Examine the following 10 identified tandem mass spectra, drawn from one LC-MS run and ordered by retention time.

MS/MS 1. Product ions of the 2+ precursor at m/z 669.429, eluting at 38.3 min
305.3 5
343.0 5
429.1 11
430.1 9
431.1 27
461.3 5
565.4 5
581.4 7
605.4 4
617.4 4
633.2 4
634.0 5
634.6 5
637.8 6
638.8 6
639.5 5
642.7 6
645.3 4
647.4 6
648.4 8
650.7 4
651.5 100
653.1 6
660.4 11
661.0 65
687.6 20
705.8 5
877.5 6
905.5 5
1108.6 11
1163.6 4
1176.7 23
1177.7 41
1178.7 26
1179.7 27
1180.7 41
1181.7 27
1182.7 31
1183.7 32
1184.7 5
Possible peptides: {"(tmtpro)-RAIQGGK(tmtpro)": "85%", "something unlisted": "15%"}
Protein: Alkaline phosphatase (KY5_4199c, A0A291QCJ4)
Protein's organism: Streptomyces formicae
Assigned peaks: 565.4 [y3], 877.5 [y6], 461.3 [b1], 645.3 [b3], 617.4 [a3], 660.4 [precursor-H2O++]

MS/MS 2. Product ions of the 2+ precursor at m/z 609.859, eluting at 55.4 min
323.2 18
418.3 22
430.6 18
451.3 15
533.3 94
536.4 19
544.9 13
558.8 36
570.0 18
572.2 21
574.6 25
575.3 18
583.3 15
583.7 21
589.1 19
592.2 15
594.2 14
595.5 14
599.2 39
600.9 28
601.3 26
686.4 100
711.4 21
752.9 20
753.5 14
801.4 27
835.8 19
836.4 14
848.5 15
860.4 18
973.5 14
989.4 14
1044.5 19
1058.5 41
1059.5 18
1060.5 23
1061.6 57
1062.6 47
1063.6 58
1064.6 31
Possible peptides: {"(tmtpro)-IDAGQALAR": "99%"}
Protein: ATP-dependent RNA helicase (KY5_1954, A0A291Q5T5)
Protein's organism: Streptomyces formicae
Assigned peaks: 686.4 [y7], 801.4 [y8], 418.3 [b1], 533.3 [b2], 860.4 [b6], 973.5 [b7], 1044.5 [b8], 600.9 [precursor-H2O++]

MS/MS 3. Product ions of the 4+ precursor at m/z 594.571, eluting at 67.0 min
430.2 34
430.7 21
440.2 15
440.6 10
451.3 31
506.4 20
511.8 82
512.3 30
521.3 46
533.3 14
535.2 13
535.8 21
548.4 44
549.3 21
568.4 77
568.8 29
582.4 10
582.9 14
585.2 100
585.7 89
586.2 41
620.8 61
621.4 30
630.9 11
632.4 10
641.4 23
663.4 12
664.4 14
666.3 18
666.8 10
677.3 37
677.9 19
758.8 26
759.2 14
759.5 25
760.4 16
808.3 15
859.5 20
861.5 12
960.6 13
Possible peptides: {"(tmtpro)-EVVQVYLAPADNDGTRPAR": "90%"}
Protein: Beta-glucosidase (KY5_2472c, A0A291Q6S7)
Protein's organism: Streptomyces formicae
Assigned peaks: 585.2 [y11++], 620.8 [y12++], 677.3 [y13++], 758.8 [y14++], 808.3 [y15++], 533.3 [b2], 632.4 [b3], 859.5 [b5], 582.4 [y5-H2O or y16+++]

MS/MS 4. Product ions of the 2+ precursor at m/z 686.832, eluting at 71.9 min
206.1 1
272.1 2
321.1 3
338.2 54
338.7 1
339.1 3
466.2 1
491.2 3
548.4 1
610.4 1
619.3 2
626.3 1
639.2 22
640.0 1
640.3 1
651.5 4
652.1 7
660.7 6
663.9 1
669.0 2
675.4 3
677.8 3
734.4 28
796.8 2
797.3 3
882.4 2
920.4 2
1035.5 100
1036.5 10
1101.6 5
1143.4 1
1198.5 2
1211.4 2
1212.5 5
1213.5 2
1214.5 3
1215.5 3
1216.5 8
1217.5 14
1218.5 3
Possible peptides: {"(tmtpro)-WQDWDYR": "99%"}
Protein: phospholipase D (KY5_2714c, A0A291Q7Y8)
Protein's organism: Streptomyces formicae
Assigned peaks: 338.2 [y2], 639.2 [y4], 882.4 [y6], 491.2 [b1], 734.4 [b3], 1035.5 [b5], 1198.5 [b6], 321.1 [y2-NH3], 677.8 [precursor-H2O++], 1036.5 [b5 M+1]

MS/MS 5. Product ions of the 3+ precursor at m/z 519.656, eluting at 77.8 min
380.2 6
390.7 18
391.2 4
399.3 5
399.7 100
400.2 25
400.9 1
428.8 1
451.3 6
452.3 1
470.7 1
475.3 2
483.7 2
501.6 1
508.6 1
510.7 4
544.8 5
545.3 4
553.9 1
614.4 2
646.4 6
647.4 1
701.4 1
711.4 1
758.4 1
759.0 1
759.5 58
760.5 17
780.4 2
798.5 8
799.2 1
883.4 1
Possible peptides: {"(tmtpro)-VELIPSYK(tmtpro)": "99%"}
Assigned peaks: 451.3 [y1], 798.5 [y4], 399.7 [y4++], 646.4 [b3], 759.5 [b4], 380.2 [b4++], 390.7 [y4-H2O++], 544.8 [b7-H2O++], 452.3 [y1 M+1], 647.4 [b3 M+1], 760.5 [b4 M+1]

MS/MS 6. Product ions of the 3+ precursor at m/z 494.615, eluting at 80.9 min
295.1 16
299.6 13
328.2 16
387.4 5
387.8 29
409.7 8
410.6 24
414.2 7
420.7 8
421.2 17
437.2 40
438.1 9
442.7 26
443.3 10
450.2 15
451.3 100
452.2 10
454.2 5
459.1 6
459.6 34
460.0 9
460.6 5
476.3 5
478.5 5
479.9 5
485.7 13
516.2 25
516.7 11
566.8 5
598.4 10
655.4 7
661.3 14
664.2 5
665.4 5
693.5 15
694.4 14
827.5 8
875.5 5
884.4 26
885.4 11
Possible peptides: {"(tmtpro)-LMDYGFK(tmtpro)": "90%"}
Protein: D-alanyl-D-alanine carboxypeptidase (KY5_4136c, A0A291QCF1)
Protein's organism: Streptomyces formicae
Assigned peaks: 451.3 [y1], 598.4 [y2], 655.4 [y3], 328.2 [y3++], 409.7 [y4++], 664.2 [b3], 827.5 [b4], 414.2 [b4++], 884.4 [b5], 442.7 [b5++], 516.2 [b6++], 452.2 [y1 M+1], 885.4 [b5 M+1]

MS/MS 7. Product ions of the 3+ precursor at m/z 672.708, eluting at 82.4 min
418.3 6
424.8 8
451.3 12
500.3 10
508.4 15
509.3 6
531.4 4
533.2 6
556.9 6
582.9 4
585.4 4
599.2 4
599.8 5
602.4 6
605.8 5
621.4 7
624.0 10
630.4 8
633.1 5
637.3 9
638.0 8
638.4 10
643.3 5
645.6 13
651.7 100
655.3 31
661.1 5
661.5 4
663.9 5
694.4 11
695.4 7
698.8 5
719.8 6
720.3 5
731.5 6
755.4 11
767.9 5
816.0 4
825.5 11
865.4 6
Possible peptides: {"(tmtpro)-LLAEM(ox)TDEVGHLVLR": "90%"}
Protein: NAD-specific glutamate dehydrogenase, large form (KY5_3163c, A0A291Q8Z4)
Protein's organism: Streptomyces formicae
Assigned peaks: 500.3 [y4], 637.3 [y5], 694.4 [y6], 643.3 [y11++], 418.3 [b1], 531.4 [b2], 602.4 [b3], 731.5 [b4]

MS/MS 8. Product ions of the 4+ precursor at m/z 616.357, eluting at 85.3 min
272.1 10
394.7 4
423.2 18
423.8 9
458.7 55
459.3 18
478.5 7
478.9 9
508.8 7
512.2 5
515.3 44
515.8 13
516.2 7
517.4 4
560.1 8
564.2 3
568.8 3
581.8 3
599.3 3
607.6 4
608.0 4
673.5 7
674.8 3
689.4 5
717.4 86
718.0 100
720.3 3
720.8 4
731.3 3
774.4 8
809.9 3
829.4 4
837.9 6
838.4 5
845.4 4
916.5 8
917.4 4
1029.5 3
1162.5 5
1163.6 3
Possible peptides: {"(tmtpro)-AAIEVGALPSLLPGGRPATDPR": "90%"}
Protein: NADH-quinone oxidoreductase (KY5_4713, A0A291QDF5)
Protein's organism: Streptomyces formicae
Assigned peaks: 272.1 [y2], 512.2 [y10++], 568.8 [y11++], 717.4 [y14++], 478.9 [y14+++], 837.9 [y17++], 689.4 [b4], 845.4 [b6], 423.2 [b6++], 916.5 [b7], 458.7 [b7++], 515.3 [b8++], 560.1 [b3 or y11-H2O++], 917.4 [b7 M+1]

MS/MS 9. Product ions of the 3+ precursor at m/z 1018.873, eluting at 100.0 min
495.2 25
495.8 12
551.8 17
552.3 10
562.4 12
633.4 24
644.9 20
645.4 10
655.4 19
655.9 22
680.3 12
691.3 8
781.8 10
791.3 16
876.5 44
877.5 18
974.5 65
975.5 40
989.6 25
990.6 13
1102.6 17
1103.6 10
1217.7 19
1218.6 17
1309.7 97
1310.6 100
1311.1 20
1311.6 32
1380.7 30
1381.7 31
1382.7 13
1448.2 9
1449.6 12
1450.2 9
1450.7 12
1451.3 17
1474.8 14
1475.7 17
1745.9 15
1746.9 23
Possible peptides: {"(tmtpro)-SVAAAGDIIDAADSLAPTHPELAEFLR": "90%"}
Protein: Putative DNA-binding protein (KY5_4075c, A0A291QCA2)
Protein's organism: Streptomyces formicae
Assigned peaks: 877.5 [y7], 974.5 [y8], 1309.7 [y11], 655.4 [y11++], 1380.7 [y12], 691.3 [y12++], 791.3 [y14++], 562.4 [b3], 633.4 [b4], 876.5 [b7], 989.6 [b8], 1102.6 [b9], 1217.7 [b10], 644.9 [b11++], 1474.8 [b13], 1745.9 [b16], 1310.6 [b24++], 781.8 [b14++ or y14-H2O++], 975.5 [y8 M+1], 990.6 [b8 M+1], 1103.6 [b9 M+1], 1218.6 [b10 M+1], 1381.7 [y12 M+1]

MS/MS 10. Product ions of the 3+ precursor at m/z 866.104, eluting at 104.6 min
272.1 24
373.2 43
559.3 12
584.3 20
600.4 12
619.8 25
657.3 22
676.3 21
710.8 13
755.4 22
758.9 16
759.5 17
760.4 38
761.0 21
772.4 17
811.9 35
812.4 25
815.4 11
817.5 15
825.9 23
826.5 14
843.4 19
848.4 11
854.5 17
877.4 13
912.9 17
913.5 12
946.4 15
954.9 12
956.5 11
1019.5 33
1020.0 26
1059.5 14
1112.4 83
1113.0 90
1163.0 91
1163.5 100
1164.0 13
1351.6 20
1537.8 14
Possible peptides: {"(tmtpro)-AWEYGGQAALSVLEEEWTPR": "90%"}
Protein: SWF/SNF family helicase (KY5_0551, A0A291Q1G8)
Protein's organism: Streptomyces formicae
Assigned peaks: 272.1 [y2], 373.2 [y3], 559.3 [y4], 817.5 [y6], 946.4 [y7], 1059.5 [y8], 843.4 [y15++], 854.5 [b4], 584.3 [b8++], 619.8 [b9++], 1351.6 [b10], 676.3 [b10++], 1537.8 [b12], 825.9 [b13++], 954.9 [b15++], 1019.5 [b16++], 1113.0 [b17++], 1163.5 [b18++], 710.8 [b11-H2O++], 760.4 [b12-H2O++]

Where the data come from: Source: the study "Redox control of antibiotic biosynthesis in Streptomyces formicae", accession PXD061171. Taxon: Streptomyces formicae. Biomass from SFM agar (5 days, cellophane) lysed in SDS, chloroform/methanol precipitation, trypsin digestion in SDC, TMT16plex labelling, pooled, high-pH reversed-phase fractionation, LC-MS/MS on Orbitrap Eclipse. Sample conditions: material: whole-cell biomass; medium: SFM agar; time: 5 days growth. Proteins were digested with trypsin. The measurements used Orbitrap Eclipse as the mass spectrometer and CID for fragmentation. Expect fragment mass errors of up to 0.5 m/z.